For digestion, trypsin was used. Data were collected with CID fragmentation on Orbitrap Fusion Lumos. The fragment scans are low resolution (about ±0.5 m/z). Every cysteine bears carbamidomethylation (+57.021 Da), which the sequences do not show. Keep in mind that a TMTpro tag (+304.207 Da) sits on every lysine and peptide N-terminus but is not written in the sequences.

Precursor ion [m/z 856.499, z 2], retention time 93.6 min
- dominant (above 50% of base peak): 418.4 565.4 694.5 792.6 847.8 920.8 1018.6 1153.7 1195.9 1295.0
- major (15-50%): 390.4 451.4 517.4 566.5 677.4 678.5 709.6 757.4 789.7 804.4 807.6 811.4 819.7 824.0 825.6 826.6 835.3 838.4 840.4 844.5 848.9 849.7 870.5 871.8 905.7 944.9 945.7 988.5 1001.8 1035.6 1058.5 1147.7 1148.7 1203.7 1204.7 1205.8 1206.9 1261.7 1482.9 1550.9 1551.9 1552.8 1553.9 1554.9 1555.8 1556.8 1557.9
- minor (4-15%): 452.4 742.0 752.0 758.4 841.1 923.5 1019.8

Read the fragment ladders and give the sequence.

The neutral mass of the precursor (m/z 856.499, 2+) is 1710.983 Da.

For the y series, read from the C-terminus and start from water plus a proton (19.018):
y1 451.4: +432.4 = K(+304.21)
y2 565.4: +114.0 = N
y3 694.5: +129.1 = E
y4 807.6: +113.1 = L/I
y5 920.8: +113.2 = L/I
y6 1035.6: +114.8 = D
y7 1195.9: +160.3 = C(+57.02)
y8 1295.0: +99.1 = V
Intact peptide (MH+) less the final y ion: 417.0 = L/I with the terminal +304.21

b fragments, read from the N-terminus, starting with one proton (1.007):
b1 418.4: +417.4 = L/I with the terminal +304.21
b2 517.4: +99.0 = V
b3 677.4: +160.0 = C(+57.02)
b4 792.6: +115.2 = D
b5 905.7: +113.1 = L/I
b6 1018.6: +112.9 = L/I
b7 1147.7: +129.1 = E
b8 1261.7: +114.0 = N
Subtract the last b ion from the whole peptide (MH+, less water): 432.3 = K(+304.21)

IVCDLIENK matches; calculated mass 1710.984 Da. Telling L from I takes more than these masses.

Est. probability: 99%
Assigned peaks: a1 (390.4), b1 (418.4), y1 (451.4), y1 isotope (452.4), b2 (517.4), y2 (565.4), y2 isotope (566.5), b3 (677.4), y3 (694.5), b4 (792.6), y4 (807.6), parent-H2O 2+ (847.8), b5 (905.7), y5 (920.8), b6 (1018.6), y6 (1035.6), b7 (1147.7), b7 isotope (1148.7), y7 (1195.9), b8 (1261.7), y8 (1295.0)